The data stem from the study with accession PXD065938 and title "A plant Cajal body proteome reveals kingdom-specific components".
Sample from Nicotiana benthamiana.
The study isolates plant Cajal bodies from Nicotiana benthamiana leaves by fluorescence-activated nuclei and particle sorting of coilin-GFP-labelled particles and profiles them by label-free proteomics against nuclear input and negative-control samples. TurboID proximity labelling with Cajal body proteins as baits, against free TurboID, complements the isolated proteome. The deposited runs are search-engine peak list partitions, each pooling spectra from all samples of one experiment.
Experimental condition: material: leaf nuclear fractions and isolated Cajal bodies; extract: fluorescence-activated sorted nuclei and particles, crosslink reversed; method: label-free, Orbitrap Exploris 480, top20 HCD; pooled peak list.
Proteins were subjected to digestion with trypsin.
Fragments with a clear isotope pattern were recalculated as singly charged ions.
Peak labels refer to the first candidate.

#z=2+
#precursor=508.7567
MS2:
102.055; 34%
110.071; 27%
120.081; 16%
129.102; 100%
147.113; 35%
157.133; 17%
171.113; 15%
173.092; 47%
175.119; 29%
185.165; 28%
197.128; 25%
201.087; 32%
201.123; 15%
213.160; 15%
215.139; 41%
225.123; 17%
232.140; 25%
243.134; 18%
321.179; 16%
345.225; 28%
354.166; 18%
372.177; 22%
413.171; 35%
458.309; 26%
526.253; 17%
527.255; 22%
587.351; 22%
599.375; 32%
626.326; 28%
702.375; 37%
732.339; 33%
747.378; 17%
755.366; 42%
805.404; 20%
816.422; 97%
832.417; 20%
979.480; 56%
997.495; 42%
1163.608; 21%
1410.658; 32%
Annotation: 175.119 y1 | 232.140 y2 | 345.225 y3 | 458.309 y4 | 587.351 y5 | 702.375 y6 | 816.422 y7 | 201.087 b2 | 173.092 a2 | 102.055 imm. E
Sequences that fit: {"AENDEILGR": "fairly high"}
Molecular formula: C41H69N13O17 | Calculated monoisotopic mass: 1015.4934 Da | Bonds covered: 7 of 8 | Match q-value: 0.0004 | Residues whose order the peaks leave open: A1-E2